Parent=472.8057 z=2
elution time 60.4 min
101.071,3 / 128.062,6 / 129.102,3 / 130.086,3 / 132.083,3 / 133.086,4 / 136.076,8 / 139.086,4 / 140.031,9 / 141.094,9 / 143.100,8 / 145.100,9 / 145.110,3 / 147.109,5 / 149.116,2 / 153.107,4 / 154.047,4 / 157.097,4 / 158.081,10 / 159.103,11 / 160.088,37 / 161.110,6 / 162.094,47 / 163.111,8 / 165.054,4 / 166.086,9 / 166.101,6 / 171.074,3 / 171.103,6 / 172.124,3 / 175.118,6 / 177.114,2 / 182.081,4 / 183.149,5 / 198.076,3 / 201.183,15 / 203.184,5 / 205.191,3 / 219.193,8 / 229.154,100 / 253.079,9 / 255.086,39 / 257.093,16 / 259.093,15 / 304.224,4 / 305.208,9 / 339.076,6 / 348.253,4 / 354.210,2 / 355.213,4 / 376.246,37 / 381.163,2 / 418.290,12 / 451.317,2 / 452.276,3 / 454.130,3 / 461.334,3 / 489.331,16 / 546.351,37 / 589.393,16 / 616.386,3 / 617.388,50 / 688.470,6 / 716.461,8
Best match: (+304.21)-AIGAVPL
Confidence in the match: 90%
Other contenders: n/a
PTMs: an iTRAQ 8-plex tag on the N-terminus; Elemental formula: C37[13C]7H77N10[15N]O11; Calculated mass: 943.6009 Da; Bond coverage: 5 of 6; Cleavage: one end was not made by the enzyme; Residues the ladder does not order: P6-L7
Assigned peaks:
229.154: y2
305.208: tag ion
348.253: a1
376.246: b1
461.334: a2
489.331: b2
546.351: b3
589.393: a4
617.388: b4
716.461: b5

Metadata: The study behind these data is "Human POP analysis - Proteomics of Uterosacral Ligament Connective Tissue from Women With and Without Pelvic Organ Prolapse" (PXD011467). Sample origin: Homo sapiens. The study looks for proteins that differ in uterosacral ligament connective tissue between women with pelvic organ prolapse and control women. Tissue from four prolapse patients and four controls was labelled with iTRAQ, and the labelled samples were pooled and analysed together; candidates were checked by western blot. Sample conditions: material: uterosacral ligament connective tissue. The digest was prepared with trypsin. Acquisition was done on Q Exactive.